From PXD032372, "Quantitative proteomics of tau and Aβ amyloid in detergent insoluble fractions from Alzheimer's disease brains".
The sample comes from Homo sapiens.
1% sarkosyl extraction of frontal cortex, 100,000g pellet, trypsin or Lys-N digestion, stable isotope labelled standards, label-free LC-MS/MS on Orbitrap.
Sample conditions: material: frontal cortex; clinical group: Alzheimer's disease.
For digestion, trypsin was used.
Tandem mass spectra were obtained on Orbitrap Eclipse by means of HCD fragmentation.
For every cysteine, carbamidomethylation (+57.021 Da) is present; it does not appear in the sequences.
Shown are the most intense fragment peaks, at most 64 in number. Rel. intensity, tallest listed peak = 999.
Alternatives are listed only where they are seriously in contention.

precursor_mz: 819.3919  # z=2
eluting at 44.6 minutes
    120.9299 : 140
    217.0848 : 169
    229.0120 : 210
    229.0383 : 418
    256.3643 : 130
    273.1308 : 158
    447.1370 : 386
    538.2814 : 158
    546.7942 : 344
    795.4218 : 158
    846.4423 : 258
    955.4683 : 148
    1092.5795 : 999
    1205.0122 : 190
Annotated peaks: {"y7": 795.4218, "y10": 1092.5795, "y10 2+": 546.7942, "b2": 217.0848, "b4": 447.1370, "y10-NH3 2+": 538.2814}
Interpretation: TDDDVPSLHSEPVAR
Certainty: 90%
Modified residues: none; Calculated monoisotopic mass: 1636.7693 Da; Precursor error: -0.0 ppm; Cleavages seen: 4 of 14; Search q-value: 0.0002; Protein: Metabotropic glutamate receptor 5 (GRM5, P41594)